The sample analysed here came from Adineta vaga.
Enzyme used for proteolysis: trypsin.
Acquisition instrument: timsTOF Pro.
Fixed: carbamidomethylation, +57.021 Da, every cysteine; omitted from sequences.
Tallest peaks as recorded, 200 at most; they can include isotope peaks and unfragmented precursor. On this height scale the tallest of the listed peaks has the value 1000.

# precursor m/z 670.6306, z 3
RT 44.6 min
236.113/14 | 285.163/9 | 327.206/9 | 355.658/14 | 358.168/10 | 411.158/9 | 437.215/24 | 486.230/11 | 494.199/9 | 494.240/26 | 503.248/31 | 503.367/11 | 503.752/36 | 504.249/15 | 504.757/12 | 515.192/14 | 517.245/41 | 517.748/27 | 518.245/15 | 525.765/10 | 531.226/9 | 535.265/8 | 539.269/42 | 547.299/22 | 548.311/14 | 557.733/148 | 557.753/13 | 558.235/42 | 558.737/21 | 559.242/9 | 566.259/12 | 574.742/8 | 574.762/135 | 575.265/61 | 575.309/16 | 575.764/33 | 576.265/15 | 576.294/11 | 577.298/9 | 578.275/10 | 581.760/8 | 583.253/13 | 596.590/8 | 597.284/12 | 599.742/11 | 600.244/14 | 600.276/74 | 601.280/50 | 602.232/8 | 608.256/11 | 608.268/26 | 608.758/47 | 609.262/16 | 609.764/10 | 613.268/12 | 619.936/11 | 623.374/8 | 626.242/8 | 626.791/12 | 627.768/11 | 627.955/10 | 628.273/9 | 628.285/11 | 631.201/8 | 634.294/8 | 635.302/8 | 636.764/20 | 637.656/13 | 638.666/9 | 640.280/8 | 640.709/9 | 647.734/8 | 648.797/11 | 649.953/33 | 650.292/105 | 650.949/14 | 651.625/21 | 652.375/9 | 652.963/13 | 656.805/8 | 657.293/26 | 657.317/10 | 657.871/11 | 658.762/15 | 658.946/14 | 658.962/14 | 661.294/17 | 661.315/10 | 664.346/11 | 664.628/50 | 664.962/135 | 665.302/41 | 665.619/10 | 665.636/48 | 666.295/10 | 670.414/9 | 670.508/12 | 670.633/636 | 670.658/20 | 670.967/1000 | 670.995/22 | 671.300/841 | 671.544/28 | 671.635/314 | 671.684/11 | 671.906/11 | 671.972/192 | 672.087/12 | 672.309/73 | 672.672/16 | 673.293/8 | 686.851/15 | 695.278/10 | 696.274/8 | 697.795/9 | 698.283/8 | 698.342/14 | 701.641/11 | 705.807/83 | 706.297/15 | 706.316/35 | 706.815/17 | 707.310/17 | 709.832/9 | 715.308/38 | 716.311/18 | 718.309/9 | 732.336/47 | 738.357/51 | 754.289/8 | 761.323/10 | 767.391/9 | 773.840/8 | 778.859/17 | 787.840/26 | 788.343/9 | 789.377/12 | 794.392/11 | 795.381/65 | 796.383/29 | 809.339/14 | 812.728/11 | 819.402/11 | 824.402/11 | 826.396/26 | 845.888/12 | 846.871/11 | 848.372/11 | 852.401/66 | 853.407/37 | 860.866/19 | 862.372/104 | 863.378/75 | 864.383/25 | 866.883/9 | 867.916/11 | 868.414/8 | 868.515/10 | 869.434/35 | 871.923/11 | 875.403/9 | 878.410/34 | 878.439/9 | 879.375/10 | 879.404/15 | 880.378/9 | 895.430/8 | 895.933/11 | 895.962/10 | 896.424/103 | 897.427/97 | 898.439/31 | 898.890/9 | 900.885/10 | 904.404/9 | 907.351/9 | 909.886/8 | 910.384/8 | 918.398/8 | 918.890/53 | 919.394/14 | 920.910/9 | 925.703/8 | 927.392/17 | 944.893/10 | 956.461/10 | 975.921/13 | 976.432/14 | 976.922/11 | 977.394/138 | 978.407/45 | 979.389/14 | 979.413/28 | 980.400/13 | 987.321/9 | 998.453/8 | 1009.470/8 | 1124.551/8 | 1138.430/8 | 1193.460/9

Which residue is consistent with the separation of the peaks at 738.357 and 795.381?
Gap of 57.024 observed, consistent with residue mass 57.021 for glycine (G).

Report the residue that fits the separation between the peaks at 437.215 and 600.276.
gap=163.061; residue=tyrosine (Y); residue mass=163.063

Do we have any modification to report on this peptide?
Negative.

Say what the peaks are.
y(3)+ at 437.22, y(4)+ at 600.28, y(5)+ at 715.31, y(6)+ at 862.37, y(7)+ at 977.39, y(8)++ at 557.73, y(9)++ at 608.26, y(10)++ at 636.76, y(15)++ at 927.39, b(6)+ at 738.36, b(7)+ at 795.38, b(8)+ at 896.42, b(9)++ at 517.25, b(10)++ at 574.76, b(12)++ at 705.81, b(14)++ at 860.87, y(4)-NH3+ at 583.25, y(5)-NH3+ at 698.28, y(9)-NH3++ at 599.74, y(10)-H2O++ at 627.77, b(8)-H2O+ at 878.41, precursor-H2O+++ at 664.63, precursor+++ at 670.63, internal HDFD at 515.19, b(9)++ iso1 at 517.75, b(9)++ iso2 at 518.25, y(8)++ iso1 at 558.24, y(8)++ iso2 at 558.74, y(8)++ iso3 at 559.24, b(10)++ iso1 at 575.27, b(10)++ iso2 at 575.76, b(10)++ iso3 at 576.27, y(9)-NH3++ iso1 at 600.24, y(4)+ iso1 at 601.28, y(10)-H2O++ iso1 at 628.27, precursor+++ iso1 at 670.97, precursor+++ iso2 at 671.30, precursor+++ iso3 at 671.64, y(5)+ iso1 at 716.31, b(7)+ iso1 at 796.38, y(6)+ iso1 at 863.38, y(6)+ iso2 at 864.38, b(8)+ iso1 at 897.43

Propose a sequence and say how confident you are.
1. RPYSAYGTHDFDYFDR (confidence 99%)

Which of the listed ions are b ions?
b6, b7, b8, b9, b10, b12 and b14.